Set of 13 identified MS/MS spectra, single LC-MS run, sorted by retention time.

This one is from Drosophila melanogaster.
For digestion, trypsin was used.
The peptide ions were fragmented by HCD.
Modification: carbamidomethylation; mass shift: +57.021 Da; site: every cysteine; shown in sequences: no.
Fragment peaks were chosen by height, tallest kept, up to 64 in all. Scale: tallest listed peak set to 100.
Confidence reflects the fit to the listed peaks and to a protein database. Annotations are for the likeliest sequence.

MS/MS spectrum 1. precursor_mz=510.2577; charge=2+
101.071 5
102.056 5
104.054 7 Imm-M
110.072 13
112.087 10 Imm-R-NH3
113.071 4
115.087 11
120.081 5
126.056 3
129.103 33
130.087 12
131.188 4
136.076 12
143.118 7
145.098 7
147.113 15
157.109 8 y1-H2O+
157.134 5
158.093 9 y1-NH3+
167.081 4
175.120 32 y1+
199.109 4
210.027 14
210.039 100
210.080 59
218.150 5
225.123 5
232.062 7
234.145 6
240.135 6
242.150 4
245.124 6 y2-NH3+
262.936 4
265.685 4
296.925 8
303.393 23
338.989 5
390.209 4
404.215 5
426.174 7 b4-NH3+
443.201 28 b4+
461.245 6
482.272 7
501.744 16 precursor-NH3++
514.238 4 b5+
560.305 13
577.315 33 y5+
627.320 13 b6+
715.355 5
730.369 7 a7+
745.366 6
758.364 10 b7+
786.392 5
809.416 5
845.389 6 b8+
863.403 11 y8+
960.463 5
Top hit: RGNDAIMSR
Match probability: 99%
Elemental formula: C39H70N16O14S; Matched intensity: 31%; Backbone bonds with an ion: 6 of 8; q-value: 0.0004; Measured neutral mass: 1018.501 Da; Residues whose order the peaks leave open: G2-D4

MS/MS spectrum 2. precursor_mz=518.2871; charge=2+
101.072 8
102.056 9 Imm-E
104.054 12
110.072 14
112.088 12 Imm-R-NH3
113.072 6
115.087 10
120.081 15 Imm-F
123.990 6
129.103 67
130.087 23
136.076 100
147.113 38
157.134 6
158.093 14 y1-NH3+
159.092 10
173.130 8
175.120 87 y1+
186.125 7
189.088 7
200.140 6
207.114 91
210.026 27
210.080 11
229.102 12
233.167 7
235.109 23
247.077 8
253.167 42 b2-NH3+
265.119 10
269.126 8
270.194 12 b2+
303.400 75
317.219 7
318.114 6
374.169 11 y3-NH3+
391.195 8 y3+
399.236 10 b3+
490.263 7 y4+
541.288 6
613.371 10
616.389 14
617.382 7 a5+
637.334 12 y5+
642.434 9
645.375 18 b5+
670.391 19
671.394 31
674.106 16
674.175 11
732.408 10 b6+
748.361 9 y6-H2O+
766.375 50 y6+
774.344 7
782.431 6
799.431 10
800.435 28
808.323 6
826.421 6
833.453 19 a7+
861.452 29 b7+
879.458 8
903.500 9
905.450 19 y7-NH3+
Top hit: IREFVSER
Match probability: 99%
Elemental formula: C45H74N14O14; Matched intensity: 33%; Backbone bonds with an ion: 6 of 7; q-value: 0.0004; Measured neutral mass: 1034.560 Da; Residues whose order the peaks leave open: I1-R2
Probably mixed in: AYEGPAQGIK (2+), giving 147.113 = y1+, 235.109 = b2+, 317.219 = y3+, 613.371 = y6+, 670.391 = y7+, 774.344 = b8+, 799.431 = y8+

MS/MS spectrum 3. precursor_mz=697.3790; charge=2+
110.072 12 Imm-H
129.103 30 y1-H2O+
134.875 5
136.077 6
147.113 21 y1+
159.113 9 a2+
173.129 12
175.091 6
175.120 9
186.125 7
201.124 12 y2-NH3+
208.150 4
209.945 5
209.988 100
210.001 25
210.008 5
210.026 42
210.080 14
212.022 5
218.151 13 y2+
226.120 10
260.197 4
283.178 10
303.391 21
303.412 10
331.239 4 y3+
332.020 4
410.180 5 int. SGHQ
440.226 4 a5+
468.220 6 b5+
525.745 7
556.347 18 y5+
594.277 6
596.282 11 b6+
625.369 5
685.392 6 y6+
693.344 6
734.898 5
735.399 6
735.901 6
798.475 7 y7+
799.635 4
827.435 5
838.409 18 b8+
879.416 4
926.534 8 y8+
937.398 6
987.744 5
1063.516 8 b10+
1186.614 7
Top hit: SVSGHQIEPQIAK
Match probability: 99%
Elemental formula: C60H100N18O20; Matched intensity: 34%; Backbone bonds with an ion: 7 of 12; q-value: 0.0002; Measured neutral mass: 1392.743 Da; Residues whose order the peaks leave open: S1-H5, P9-Q10

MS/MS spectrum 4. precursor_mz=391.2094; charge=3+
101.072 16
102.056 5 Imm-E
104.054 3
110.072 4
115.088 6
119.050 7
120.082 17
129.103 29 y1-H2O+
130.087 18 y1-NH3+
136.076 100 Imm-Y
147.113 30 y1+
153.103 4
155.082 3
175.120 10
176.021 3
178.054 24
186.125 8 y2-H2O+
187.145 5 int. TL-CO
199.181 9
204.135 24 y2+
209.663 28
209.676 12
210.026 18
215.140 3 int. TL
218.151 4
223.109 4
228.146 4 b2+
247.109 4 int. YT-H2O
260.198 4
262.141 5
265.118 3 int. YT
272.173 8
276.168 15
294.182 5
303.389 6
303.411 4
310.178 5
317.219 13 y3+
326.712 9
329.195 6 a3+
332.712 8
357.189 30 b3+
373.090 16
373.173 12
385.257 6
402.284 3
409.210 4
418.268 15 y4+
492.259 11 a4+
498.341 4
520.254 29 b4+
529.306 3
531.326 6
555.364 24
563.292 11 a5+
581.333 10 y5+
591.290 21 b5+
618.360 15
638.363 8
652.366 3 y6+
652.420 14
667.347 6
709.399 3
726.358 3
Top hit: RAEYAYTLGK
Match probability: 99%
Elemental formula: C53H82N14O16; Matched intensity: 50%; Backbone bonds with an ion: 8 of 9; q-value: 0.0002; Measured neutral mass: 1170.606 Da; Residues whose order the peaks leave open: R1-A2

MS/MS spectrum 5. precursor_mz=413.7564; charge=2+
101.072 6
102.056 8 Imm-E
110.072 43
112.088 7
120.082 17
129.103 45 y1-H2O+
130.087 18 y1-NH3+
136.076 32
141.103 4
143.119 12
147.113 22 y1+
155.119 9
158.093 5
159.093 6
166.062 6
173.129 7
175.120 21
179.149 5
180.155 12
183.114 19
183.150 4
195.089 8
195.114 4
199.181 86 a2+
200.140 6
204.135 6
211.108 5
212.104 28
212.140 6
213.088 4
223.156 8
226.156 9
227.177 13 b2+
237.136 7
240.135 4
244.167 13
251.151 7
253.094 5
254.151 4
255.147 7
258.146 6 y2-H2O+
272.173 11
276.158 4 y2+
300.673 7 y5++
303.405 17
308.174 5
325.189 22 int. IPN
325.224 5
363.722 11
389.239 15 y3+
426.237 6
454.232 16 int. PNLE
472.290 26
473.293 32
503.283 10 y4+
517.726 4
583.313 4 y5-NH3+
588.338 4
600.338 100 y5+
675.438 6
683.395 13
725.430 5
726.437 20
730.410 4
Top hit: IIPNLEK
Match probability: 98%
Elemental formula: C38H67N9O11; Matched intensity: 42%; Backbone bonds with an ion: 5 of 6; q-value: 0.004; Measured neutral mass: 825.498 Da; Residues whose order the peaks leave open: none

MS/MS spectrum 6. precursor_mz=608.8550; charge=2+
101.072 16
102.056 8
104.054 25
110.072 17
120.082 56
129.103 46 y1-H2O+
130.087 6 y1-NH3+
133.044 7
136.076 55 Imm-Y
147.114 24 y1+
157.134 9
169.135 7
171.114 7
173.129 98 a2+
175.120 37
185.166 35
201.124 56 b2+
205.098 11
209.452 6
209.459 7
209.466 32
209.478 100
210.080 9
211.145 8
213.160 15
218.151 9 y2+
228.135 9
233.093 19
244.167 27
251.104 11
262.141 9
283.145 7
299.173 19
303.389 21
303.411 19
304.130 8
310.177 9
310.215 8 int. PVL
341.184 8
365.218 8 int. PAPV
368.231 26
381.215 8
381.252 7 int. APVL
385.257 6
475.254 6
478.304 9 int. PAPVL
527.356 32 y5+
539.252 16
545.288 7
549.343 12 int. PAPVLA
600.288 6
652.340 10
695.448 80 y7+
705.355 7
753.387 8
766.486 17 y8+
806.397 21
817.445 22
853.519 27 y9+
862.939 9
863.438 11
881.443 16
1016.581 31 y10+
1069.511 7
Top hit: TVYSAPAPVLAK
Match probability: 99%
Elemental formula: C57H93N13O16; Matched intensity: 41%; Backbone bonds with an ion: 7 of 11; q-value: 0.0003; Measured neutral mass: 1215.695 Da; Residues whose order the peaks leave open: T1-V2, P6-A7, P8-L10
Probably mixed in: FGMGATLSGTM(ox)K (2+), giving 205.098 = b2+, 539.252 = y5+, 652.340 = y6+, 753.387 = y7+, 881.443 = y9+, 1069.511 = y11+

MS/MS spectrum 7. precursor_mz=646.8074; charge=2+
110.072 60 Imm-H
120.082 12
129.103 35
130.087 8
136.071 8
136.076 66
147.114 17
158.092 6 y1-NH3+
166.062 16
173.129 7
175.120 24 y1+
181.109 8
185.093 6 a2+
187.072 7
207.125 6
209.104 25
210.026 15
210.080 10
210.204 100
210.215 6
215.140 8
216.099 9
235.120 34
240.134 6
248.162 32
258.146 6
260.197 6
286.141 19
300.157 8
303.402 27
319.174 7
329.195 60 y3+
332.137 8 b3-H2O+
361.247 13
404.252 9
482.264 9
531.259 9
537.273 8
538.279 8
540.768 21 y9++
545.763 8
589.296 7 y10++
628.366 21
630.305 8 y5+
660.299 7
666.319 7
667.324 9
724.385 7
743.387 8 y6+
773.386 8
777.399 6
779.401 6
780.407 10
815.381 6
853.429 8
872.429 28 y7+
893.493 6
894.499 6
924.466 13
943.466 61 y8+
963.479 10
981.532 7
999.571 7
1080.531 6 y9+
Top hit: DPHAELWDGPR
Match probability: 99%
Elemental formula: C57H81N17O18; Matched intensity: 30%; Backbone bonds with an ion: 8 of 10; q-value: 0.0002; Measured neutral mass: 1291.600 Da; Residues whose order the peaks leave open: W7-D8, G9-P10

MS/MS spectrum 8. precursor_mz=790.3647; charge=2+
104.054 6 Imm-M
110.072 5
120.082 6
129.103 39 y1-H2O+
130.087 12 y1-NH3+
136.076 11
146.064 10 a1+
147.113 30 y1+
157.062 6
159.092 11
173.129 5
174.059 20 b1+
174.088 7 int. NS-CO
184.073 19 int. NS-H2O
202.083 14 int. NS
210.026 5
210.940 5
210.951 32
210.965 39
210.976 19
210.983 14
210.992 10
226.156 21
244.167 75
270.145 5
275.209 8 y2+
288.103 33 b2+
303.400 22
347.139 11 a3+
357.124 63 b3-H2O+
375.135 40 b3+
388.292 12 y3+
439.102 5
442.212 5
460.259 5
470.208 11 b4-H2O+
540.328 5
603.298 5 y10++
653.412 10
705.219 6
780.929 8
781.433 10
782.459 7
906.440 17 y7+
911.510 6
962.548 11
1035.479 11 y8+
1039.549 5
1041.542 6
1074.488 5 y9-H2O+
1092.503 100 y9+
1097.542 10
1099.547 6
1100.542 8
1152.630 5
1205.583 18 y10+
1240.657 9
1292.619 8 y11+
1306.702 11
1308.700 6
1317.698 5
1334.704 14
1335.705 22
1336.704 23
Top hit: (ac)-MNSIGEDCNELKK
Match probability: 99%
Elemental formula: C63H106N18O25S2; Matched intensity: 50%; Backbone bonds with an ion: 9 of 12; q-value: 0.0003; Measured neutral mass: 1578.715 Da; Residues whose order the peaks leave open: D7-E10

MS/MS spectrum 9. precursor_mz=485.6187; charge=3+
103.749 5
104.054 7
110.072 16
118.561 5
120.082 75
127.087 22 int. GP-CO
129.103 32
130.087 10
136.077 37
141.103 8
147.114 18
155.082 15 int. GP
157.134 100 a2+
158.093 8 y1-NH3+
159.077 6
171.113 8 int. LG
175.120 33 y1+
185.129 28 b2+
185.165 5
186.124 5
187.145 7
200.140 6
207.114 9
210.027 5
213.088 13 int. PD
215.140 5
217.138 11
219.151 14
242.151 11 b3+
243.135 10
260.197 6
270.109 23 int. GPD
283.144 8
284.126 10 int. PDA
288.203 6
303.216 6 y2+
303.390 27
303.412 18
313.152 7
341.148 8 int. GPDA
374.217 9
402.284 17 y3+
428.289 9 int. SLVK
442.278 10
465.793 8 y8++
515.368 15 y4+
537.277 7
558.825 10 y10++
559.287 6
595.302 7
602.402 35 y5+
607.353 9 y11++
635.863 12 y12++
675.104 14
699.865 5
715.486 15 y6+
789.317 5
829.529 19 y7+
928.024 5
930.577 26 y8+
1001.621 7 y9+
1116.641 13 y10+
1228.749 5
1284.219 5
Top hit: ALGPDATNLSLVKR
Match probability: 99%
Elemental formula: C63H111N19O20; Matched intensity: 52%; Backbone bonds with an ion: 12 of 13; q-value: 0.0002; Measured neutral mass: 1453.834 Da; Residues whose order the peaks leave open: A1-L2

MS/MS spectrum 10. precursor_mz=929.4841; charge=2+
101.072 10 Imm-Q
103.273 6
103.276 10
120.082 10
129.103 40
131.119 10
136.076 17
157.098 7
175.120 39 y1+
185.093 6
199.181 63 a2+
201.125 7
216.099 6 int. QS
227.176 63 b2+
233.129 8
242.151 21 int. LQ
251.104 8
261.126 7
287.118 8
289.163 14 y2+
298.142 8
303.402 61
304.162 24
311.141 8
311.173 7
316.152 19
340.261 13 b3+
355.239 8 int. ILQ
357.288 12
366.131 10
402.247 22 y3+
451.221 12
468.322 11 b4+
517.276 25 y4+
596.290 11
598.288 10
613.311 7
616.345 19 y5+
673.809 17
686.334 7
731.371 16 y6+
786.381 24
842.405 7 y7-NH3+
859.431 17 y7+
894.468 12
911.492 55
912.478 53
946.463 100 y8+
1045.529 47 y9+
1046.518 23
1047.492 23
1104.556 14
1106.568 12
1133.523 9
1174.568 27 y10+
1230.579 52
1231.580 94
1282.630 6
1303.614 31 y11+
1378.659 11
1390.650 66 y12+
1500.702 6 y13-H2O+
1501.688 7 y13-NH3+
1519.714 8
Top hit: LILQSEEVSQDVDLNR
Match probability: 99%
Elemental formula: C78H132N22O30; Matched intensity: 46%; Backbone bonds with an ion: 14 of 15; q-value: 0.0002; Measured neutral mass: 1856.954 Da; Residues whose order the peaks leave open: none
Probably mixed in: LSDYFPSPYPNEEAAR (2+), giving 201.125 = b2+, 316.152 = b3+, 786.381 = y7+, 1133.523 = y10+, 1230.579 = y11+

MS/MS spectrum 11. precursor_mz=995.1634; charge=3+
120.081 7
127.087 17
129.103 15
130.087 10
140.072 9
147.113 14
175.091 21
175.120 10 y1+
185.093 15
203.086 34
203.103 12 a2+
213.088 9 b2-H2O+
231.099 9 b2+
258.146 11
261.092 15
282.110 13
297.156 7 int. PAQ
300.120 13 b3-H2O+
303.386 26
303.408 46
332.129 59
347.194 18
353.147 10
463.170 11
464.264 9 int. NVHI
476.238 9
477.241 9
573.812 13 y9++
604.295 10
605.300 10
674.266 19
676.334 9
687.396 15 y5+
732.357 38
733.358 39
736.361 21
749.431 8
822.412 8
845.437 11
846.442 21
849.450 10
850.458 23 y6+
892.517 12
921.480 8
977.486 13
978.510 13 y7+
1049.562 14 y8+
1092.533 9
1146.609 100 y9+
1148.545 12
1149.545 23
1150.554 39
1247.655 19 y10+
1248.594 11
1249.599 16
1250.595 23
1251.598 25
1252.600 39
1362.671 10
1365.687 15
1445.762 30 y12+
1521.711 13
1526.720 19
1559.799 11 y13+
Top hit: ETSADGDSVNVHIVNPTTPAQYYHVLR
Match probability: 90%
Elemental formula: C130H199N37O44; Matched intensity: 26%; Backbone bonds with an ion: 10 of 26; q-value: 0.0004; Measured neutral mass: 2982.468 Da; Residues whose order the peaks leave open: E1-T2, S3-V14, P16-T17, Y23-L26

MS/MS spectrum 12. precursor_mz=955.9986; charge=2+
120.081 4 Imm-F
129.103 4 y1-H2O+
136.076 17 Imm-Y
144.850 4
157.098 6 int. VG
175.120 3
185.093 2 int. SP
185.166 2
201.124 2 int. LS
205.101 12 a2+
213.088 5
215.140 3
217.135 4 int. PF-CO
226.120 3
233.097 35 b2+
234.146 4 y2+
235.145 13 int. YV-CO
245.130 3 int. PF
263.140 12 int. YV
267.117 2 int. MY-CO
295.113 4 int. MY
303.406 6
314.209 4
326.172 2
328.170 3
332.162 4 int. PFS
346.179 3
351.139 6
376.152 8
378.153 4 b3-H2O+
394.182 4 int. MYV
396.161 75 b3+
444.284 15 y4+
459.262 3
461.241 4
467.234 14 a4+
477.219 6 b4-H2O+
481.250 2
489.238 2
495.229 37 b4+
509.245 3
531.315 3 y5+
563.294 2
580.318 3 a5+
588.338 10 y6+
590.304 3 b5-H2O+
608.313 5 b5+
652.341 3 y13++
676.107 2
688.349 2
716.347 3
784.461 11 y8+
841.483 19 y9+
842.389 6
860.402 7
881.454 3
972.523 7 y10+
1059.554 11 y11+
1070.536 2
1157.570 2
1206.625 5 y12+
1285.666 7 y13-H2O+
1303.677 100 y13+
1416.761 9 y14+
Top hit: TMYVIPFSMGPVGSPLSK
Match probability: 99%
Elemental formula: C88H139N19O24S2; Matched intensity: 83%; Backbone bonds with an ion: 13 of 17; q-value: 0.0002; Measured neutral mass: 1909.983 Da; Residues whose order the peaks leave open: T1-M2, P11-V12, P15-L16, S17-K18

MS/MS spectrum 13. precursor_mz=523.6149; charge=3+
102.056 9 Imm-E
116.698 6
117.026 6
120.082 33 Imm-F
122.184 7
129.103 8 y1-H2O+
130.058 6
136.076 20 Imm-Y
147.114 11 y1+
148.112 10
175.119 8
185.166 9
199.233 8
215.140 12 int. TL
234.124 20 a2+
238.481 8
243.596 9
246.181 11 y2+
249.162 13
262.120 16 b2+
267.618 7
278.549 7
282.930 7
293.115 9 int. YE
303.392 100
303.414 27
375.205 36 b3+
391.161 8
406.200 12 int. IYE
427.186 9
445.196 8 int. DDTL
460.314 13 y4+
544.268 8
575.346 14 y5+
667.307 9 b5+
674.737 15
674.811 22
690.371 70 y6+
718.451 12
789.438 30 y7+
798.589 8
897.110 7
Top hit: NFIYELVDDTLVK
Match probability: 99%
Elemental formula: C73H113N15O23; Matched intensity: 51%; Backbone bonds with an ion: 9 of 12; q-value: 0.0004; Measured neutral mass: 1567.823 Da; Residues whose order the peaks leave open: N1-F2, Y4-E5, T10-L11